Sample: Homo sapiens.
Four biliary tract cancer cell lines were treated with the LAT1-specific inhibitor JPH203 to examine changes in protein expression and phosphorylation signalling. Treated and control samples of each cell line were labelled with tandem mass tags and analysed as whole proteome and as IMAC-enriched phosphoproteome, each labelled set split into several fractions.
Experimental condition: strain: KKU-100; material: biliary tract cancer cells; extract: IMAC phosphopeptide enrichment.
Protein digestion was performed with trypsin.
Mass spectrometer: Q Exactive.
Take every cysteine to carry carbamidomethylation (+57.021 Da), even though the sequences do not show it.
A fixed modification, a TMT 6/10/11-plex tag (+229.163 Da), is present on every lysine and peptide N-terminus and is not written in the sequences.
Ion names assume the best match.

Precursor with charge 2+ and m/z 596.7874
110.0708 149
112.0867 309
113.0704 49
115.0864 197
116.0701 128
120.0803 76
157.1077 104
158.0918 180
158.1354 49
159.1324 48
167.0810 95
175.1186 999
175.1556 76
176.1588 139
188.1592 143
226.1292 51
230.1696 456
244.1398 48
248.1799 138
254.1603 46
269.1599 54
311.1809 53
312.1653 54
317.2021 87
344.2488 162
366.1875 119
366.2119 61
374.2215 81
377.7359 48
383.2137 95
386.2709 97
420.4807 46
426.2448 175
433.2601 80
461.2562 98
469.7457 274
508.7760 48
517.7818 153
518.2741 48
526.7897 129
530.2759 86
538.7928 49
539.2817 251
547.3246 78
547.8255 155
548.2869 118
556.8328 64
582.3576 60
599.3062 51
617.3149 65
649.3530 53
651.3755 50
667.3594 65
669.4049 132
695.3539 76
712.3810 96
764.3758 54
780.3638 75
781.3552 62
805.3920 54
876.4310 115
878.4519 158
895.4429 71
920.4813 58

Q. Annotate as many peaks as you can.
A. 175.1186 y1+ | 317.2021 b1+ | 374.2215 b2+ | 461.2562 b3+ | 548.2869 b4+ | 695.3539 b5+ | 157.1077 y1-H2O+ | 158.0918 y1-NH3+ | 530.2759 b4-H2O+ | 764.3758 b6-H3PO4+ | 920.4813 b7-H3PO4+ | 433.2601 a3+ | 667.3594 a5+ | 112.0867 imm R-NH3 | 120.0803 imm F | 230.1696 cleaved tag

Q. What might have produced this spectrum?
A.
1. SGSSFS(+79.97)RR (95%)

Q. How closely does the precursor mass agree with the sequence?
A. The calculated value is m/z 596.7873, and the resulting error is +0.2 ppm.

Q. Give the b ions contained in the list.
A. b1, b2, b3, b4 and b5.